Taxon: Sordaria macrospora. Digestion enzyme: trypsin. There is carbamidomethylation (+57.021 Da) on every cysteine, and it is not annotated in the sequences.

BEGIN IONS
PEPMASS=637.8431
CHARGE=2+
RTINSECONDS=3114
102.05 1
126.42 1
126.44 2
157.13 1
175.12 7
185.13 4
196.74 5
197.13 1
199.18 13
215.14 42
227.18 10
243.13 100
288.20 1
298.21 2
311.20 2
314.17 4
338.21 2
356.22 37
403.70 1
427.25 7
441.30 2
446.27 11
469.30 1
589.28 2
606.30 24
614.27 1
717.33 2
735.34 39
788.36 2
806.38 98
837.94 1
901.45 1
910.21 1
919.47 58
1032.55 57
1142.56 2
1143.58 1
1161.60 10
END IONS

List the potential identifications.
IELLAECGTLR
Probability: 0.99

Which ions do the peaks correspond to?
243.13 [b2] | 806.38 [y7] | 919.47 [y8] | 1032.55 [y9] | 215.14 [a2] | 735.34 [y6] | 356.22 [b3] | 606.30 [y5] | 199.18 [LL-CO internal] | 446.27 [y4] | 1161.60 [y10] | 227.18 [LL internal] | 427.25 [ELLA internal] | 175.12 [y1] | 314.17 [LAE internal] | 185.13 [LA internal] | 298.21 [LLA internal] | 589.28 [y5-NH3] | 441.30 [a4] | 717.33 [y6-H2O] | 788.36 [y7-H2O] | 338.21 [b3-H2O] | 157.13 [LA-CO internal] | 901.45 [y8-H2O] | 102.05 [imm. E] | 469.30 [b4] | 1143.58 [y10-H2O] | 288.20 [y2] | 403.70 [y7²⁺]